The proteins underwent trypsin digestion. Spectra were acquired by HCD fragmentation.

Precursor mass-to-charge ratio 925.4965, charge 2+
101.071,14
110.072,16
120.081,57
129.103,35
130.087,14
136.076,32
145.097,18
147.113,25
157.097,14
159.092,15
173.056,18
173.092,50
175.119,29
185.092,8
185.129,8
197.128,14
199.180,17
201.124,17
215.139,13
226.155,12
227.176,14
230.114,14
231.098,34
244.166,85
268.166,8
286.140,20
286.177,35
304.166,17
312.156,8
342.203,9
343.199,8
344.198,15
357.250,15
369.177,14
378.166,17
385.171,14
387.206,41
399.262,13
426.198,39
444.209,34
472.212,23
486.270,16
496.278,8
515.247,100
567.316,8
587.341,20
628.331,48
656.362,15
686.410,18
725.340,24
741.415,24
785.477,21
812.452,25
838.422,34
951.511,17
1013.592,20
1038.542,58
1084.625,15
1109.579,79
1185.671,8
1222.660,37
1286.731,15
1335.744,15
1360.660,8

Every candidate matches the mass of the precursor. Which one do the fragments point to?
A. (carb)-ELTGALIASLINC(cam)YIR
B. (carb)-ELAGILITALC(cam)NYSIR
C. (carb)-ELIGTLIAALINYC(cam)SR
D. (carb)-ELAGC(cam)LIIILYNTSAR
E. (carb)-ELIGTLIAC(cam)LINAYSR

A, sequence (carb)-ELTGALIASLINC(cam)YIR. Count of matched b and y ions: 15 for A, 3 for B, 3 for C, 3 for D and 3 for E.

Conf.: confident, 99%
Peak assignments: 175.119 (y1), 725.340 (y5), 838.422 (y6), 951.511 (y7), 1038.542 (y8), 1109.579 (y9), 1222.660 (y10), 1335.744 (y11), 173.056 (b1), 286.140 (b2), 444.209 (b4), 515.247 (b5), 628.331 (b6), 741.415 (b7), 812.452 (b8), 369.177 (b3-H2O), 426.198 (b4-H2O), 185.129 (int(AL)), 197.128 (int(LT-H2O)), 199.180 (int(LI-CO)), 201.124 (int(SL)), 215.139 (int(LT)), 227.176 (int(LI)), 230.114 (int(TGA)), 343.199 (int(LTGA)), 136.076 (Y immonium)